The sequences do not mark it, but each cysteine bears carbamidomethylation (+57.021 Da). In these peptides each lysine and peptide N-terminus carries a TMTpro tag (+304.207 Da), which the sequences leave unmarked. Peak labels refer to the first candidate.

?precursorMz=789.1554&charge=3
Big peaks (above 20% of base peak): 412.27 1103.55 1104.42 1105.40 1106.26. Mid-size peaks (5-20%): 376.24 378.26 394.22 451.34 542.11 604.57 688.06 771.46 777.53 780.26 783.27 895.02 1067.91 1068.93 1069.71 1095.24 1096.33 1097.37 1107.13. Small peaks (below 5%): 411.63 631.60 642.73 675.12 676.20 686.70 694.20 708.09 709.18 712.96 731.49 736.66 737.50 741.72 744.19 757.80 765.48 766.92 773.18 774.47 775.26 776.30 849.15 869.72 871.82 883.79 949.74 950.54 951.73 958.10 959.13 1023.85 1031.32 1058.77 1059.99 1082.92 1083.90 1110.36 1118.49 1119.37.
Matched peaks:
451.34,y1
737.50,b1
783.27,prec-H2O+++
958.10,b9++
What it could be: {"KQSTTEAQKK": 0.90}
Mods: only the fixed ones
Calculated monoisotopic mass: 2364.4483 Da
Precursor error: -1.7 ppm
Explained intensity: 4%
Cleavages seen: 2 of 9
Taxon: Homo sapiens
Order taken from the database: Q2-K9

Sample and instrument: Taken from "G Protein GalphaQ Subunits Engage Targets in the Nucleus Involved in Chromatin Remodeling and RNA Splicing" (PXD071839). The sample analysed here came from Homo sapiens. Proximity labeling screen to identify signaling partners of the G protein alpha subunit Galphaq in HEK293A cells using TurboID fused to wild-type or constitutively active (Q209L) Galphaq, with a plasma membrane-targeted TurboID-CaaX as a non-specific control, each in triplicate. Biotinylated proteins were captured by streptavidin and quantified by TMT10plex multiplexed LC-MS/MS. The sample: strain: HEK293A; material: cells; extract: streptavidin pulldown of biotinylated proteins; multiplexed conditions: Galphaq(Q209L)-TurboID, Galphaq(wild type)-TurboID, TurboID-CaaX control. Proteolytic enzyme: trypsin. Data were collected with CID fragmentation on Orbitrap Fusion. Fragments were measured at unit resolution, so match them within 0.5 m/z.